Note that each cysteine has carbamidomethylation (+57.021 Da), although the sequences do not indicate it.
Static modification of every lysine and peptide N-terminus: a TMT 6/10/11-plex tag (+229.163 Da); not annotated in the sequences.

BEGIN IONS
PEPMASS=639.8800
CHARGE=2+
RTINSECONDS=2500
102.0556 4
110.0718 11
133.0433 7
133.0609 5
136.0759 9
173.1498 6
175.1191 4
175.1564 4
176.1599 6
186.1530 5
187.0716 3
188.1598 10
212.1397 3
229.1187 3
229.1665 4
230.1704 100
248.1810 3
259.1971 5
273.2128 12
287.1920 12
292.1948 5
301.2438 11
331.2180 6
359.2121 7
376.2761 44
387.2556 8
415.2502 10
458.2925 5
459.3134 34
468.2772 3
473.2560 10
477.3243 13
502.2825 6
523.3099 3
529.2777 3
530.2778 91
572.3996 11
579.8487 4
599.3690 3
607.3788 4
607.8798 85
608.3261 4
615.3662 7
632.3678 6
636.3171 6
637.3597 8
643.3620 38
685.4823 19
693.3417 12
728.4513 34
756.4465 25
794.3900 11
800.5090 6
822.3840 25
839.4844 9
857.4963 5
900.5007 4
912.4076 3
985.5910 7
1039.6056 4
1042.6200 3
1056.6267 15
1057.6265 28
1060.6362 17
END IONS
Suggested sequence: GQDLIM(+15.99)K (prob. 99%)
Molecular formula: C50[13C]8H101N11[15N]2O16S | Calculated mass: 1277.7419 Da | Mass error: +2.8 ppm | Share of listed intensity explained: 62% | Bond coverage: 6 of 6 | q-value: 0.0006 | Taxon: Mus musculus | Precursor neutral mass: 1277.745 Da | Order taken from the database: none
Assignments: 230.1704 = cleaved tag, 259.1971 = a1, 287.1920 = b1, 376.2761 = y1, 387.2556 = a2, 415.2502 = b2, 459.3134 = y2-CH4SO, 502.2825 = a3, 523.3099 = y2, 530.2778 = b3, 572.3996 = y3-CH4SO, 607.8798 = prec-CH4SO++, 615.3662 = a4, 643.3620 = b4, 685.4823 = y4-CH4SO, 728.4513 = a5, 756.4465 = b5, 800.5090 = y5-CH4SO, 839.4844 = b6-CH4SO
Probably mixed in: ENYGELADCCTK/3 at m/z 639.98, with 473.2560 = b2, 477.3243 = y2, 636.3171 = b3, 693.3417 = b4, 822.3840 = b5, 912.4076 = y5

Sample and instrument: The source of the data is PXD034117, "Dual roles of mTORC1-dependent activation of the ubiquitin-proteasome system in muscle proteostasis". Derived from Mus musculus. Experimental condition: material: skeletal muscle. Enzymatic digestion was performed using trypsin. Source instrument: Q Exactive HF.